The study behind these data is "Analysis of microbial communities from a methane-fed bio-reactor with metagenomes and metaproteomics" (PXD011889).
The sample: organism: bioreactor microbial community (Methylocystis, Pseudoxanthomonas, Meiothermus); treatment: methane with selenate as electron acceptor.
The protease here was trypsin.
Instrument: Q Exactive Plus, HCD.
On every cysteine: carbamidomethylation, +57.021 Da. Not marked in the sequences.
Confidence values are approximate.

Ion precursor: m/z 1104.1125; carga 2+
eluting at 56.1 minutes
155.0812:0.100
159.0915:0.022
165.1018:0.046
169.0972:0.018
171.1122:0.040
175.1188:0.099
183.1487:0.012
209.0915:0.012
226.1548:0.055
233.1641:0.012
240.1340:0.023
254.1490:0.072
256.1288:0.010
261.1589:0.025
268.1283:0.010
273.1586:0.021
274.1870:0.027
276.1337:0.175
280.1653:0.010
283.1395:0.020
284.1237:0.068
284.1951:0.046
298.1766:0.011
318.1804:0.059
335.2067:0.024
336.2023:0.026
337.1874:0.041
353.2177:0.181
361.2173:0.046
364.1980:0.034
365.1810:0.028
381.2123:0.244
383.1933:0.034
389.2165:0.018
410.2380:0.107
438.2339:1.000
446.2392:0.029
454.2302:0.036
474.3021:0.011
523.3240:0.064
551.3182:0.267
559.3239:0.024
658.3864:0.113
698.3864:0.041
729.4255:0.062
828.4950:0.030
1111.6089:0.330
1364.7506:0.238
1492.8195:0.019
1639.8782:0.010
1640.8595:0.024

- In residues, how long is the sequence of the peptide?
  22 amino acid residues.

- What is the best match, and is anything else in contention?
  QGVIGLFQPGVPGEVAPSLSVR [99%]

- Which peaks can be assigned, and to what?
  155.08 [internal PG], 169.10 [internal AP], 171.11 [internal IG], 175.12 [y1], 233.16 [internal LF-CO], 254.15 [internal PGV], 256.13 [internal APS], 261.16 [internal LF], 268.13 [b3-NH3], 274.19 [y2], 276.13 [internal FQ], 280.17 [internal PSL-H2O], 283.14 [internal QPG], 284.12 [internal PGE], 284.20 [internal IGL], 298.18 [internal PSL], 318.18 [internal GLF], 361.22 [y3], 381.21 [b4-NH3], 383.19 [internal VPGE], 389.22 [internal LFQ], 438.23 [b5-NH3], 446.24 [internal GLFQ], 454.23 [internal PGEVA], 474.30 [y4], 551.32 [b6-NH3], 658.39 [y6], 698.39 [b7-NH3], 729.43 [y7], 828.50 [y8], 1111.61 [y11], 1364.75 [y14], 1492.82 [y15], 1639.88 [y16]

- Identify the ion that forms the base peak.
  Identity of m/z 438.2339: b5-NH3 - the first 5 residues (QGVIG), charge 1+ after loss of ammonia.